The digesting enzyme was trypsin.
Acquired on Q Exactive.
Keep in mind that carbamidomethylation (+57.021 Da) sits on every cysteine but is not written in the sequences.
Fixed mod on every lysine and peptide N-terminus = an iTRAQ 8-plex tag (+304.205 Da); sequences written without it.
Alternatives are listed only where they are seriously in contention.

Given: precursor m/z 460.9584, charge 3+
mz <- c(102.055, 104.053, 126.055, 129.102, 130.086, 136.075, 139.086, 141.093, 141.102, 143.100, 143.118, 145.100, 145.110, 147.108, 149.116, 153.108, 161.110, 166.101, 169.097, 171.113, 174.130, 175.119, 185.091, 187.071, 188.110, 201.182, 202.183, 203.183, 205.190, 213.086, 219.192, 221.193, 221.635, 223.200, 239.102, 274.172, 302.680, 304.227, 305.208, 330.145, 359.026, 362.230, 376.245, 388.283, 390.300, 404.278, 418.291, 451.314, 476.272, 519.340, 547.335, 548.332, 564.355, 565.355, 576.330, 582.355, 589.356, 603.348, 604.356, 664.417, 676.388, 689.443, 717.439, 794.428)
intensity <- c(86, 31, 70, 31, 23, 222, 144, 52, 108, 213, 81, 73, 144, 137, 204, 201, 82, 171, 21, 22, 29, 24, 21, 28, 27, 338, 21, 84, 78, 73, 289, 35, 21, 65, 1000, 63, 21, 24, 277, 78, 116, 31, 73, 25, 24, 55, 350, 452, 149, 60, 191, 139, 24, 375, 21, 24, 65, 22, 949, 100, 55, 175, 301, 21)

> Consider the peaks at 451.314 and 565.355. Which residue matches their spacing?
The difference is 114.041, which corresponds to asparagine (N), residue mass 114.043.

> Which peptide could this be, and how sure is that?
LEGIVNK, secure

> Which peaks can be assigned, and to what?
m/z 451.314: y1
m/z 565.355: y2
m/z 664.417: y3
m/z 418.291: b1
m/z 547.335: b2
m/z 604.356: b3
m/z 717.439: b4
m/z 548.332: y2-NH3
m/z 390.300: a1
m/z 519.340: a2
m/z 689.443: a4
m/z 102.055: imm(E)
m/z 305.208: cleaved tag

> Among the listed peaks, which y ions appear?
y1, y2 and y3.

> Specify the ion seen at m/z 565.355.
The peak at m/z 565.355 belongs to y2, i.e. the last 2 residues (NK), charge 1+.

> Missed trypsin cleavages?
Count: 0.

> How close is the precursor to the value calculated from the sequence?
Against the calculated m/z of 460.9605, the error is -4.6 ppm.